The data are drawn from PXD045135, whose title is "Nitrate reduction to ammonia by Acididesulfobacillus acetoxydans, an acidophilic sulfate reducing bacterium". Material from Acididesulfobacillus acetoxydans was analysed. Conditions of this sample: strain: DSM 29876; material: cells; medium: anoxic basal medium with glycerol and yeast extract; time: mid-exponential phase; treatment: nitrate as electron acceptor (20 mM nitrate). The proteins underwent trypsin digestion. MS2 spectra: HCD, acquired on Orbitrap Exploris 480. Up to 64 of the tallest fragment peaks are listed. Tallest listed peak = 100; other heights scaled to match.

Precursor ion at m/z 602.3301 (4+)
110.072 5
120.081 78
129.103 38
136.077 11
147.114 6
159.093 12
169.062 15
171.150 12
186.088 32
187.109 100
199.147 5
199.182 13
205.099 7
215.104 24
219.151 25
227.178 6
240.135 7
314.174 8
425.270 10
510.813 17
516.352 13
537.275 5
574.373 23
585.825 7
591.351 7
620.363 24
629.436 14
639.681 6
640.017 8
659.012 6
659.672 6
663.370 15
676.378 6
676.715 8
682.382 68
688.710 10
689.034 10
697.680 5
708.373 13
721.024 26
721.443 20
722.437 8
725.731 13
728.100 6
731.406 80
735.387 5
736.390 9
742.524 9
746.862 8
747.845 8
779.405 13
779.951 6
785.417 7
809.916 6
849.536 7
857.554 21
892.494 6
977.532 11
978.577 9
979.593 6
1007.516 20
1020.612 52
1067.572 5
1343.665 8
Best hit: DVFGESGRPQELLEKFGLTRK
Match probability: 0.99
Other candidates: -
Elemental formula: C107H172N30O33
Error: +8.7 ppm
Share of listed intensity explained: 52%
Protein match: Transketolase C-terminal/Pyruvate-ferredoxin oxidoreductase domain II (DEACI_0330, A0A8S0VVK4)
Residues: 279-299
Species: Acididesulfobacillus acetoxydans
Order taken from the database: D1-V2, G7-R8, P9-L13, G17-R20
Ion assignments:
y1: 147.114
y5: 574.373
y6: 721.443
y7: 849.536
y7 2+: 425.270
y8: 978.577
y13 2+: 779.951
y15 3+: 591.351
y16 3+: 620.363
y17 3+: 663.370
y18 3+: 682.382
y19 3+: 731.406
b2: 215.104
y1-H2O: 129.103
y12-H2O 2+: 722.437
a2: 187.109
int LL-CO: 199.182
int FG: 205.099
int LL: 227.178
imm F: 120.081